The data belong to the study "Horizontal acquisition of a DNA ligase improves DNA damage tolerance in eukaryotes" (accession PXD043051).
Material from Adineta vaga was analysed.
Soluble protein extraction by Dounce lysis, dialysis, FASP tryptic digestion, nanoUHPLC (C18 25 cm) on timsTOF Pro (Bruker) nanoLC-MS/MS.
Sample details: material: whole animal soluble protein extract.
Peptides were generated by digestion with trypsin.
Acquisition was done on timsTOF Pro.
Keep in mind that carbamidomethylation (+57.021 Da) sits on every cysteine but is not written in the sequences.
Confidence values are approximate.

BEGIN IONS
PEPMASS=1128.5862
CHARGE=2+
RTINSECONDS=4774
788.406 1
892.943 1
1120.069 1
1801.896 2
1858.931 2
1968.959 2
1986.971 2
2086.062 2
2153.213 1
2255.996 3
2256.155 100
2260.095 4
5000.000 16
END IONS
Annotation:
2256.155 parent
2086.062 y18
1801.896 y15
1968.959 y17-H2O
1858.931 y16
1986.971 y17
1120.069 parent-NH3^2
788.406 y13^2
892.943 y15-NH3^2
Peptide call: VAVQGPESPNFFHLSNLIMR, 90%
Theoretical neutral mass: 2255.1521 Da
Precursor error: +2.5 ppm
Precursor neutral mass: 2255.158 Da